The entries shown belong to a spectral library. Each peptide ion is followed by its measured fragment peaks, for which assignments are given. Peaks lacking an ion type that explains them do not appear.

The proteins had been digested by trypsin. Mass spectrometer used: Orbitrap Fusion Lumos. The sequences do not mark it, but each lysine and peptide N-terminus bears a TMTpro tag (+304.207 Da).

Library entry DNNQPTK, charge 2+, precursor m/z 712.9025
229.092; 2 "internal-NN"
305.214; 8 "whole tag"
420.240; 26 "b1"
451.320; 21 "y1"
506.291; 2 "a2"
534.283; 9 "b2"
552.368; 7 "y2"
620.331; 4 "a3"
631.412; 4 "y3-H2O"
648.327; 27 "b3"
649.421; 100 "y3"
703.897; 6 "parent-H2O++"
704.389; 30 "parent-NH3++"
748.389; 20 "a4"
759.360; 5 "b4-NH3"
759.464; 4 "y4-H2O"
760.452; 10 "y4-NH3"
776.386; 65 "b4"
777.481; 7 "y4"
873.437; 4 "b5"
891.517; 8 "y5"
946.493; 2 "a6"
957.463; 2 "b6-NH3"
974.482; 9 "b6"
988.538; 4 "y6-NH3"
1005.562; 13 "y6"
Match probability: 0.99